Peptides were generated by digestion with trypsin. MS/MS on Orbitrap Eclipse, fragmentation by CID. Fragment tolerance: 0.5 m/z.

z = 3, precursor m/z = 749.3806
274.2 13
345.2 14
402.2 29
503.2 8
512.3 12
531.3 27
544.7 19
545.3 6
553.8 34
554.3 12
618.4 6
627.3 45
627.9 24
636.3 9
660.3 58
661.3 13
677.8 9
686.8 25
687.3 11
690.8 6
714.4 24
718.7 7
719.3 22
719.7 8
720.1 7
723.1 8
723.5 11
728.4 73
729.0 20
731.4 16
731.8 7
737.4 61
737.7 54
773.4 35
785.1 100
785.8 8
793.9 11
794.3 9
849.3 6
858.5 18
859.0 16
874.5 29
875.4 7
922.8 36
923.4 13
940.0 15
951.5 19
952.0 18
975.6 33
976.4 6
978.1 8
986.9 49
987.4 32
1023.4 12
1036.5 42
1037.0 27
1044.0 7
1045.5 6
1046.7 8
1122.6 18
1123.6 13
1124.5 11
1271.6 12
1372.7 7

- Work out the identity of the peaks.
  785.1 b13-H2O 2+ | 728.4 b12-H2O 2+ | 737.4 b12 2+ | 660.3 y6 | 986.9 b17 2+ | 627.3 b10-H2O 2+ | 1036.5 b18 2+ | 922.8 b15 2+ | 773.4 y7 | 553.8 b9-H2O 2+ | 975.6 y9 | 402.2 y4 | 874.5 y8 | 531.3 y5 | 686.8 b11 2+ | 951.5 b16 2+ | 1122.6 y10 | 858.5 b14 2+ | 345.2 y3 | 274.2 y2 | 1123.6 y10 isotope | 661.3 y6 isotope | 1023.4 b8 | 512.3 b8 2+ | 1271.6 b10 | 793.9 b13 2+ | 636.3 b10 2+ | 978.1 b17-H2O 2+ | 875.4 y8 isotope | 1372.7 b11 | 849.3 b14-H2O 2+ | 976.4 y9 isotope

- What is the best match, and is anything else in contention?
  - [TMTpro]-GPDGGSFTTFTTLEEGAVR [confident, 99%]

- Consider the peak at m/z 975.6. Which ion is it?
  The annotation at m/z 975.6 is y9, which stands for the last 9 residues (TTLEEGAVR), charge 1+.

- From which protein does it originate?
  Secreted protein (KY5_7565, A0A291QM91), residues 188 to 206.